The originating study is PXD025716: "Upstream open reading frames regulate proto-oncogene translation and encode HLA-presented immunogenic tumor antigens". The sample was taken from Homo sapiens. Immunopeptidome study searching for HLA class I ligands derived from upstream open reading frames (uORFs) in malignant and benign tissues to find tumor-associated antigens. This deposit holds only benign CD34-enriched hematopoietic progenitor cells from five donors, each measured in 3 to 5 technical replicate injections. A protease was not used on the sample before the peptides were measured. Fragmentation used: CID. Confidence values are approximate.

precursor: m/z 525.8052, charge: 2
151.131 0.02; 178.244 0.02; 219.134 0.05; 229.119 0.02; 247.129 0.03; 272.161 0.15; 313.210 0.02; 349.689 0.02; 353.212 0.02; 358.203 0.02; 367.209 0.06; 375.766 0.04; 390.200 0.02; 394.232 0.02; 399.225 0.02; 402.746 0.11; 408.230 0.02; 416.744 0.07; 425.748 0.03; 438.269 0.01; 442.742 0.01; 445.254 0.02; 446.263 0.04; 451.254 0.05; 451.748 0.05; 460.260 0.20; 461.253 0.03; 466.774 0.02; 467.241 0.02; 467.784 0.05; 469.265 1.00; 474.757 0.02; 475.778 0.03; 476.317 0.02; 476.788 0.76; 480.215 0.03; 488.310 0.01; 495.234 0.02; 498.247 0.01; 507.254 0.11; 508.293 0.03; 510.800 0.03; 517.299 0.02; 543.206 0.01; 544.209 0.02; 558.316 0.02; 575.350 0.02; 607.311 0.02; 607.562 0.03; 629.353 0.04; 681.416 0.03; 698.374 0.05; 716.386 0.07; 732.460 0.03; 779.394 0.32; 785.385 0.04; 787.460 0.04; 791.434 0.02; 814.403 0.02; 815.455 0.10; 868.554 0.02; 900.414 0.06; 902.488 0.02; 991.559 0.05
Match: RRYVASVSL - high
Mods: none
Explained intensity: 19%
Bond coverage: 4 of 8
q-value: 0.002
Protein match: Kelch-like protein 12 (KLHL12, Q53G59)
Protein positions: 319-327
Protein's organism: Homo sapiens
Identified fragments: y2 (219.134), b2 (313.210), b6++ (367.209), b7++ (416.744), b8++ (460.260), b4-NH3 (558.316), b5-NH3 (629.353), b6-NH3 (716.386), b6-H2O++ (358.203), b7-NH3 (815.455), b7-NH3++ (408.230), b8-NH3 (902.488), b8-H2O++ (451.254), b8-NH3++ (451.748), precursor-NH3++ (517.299)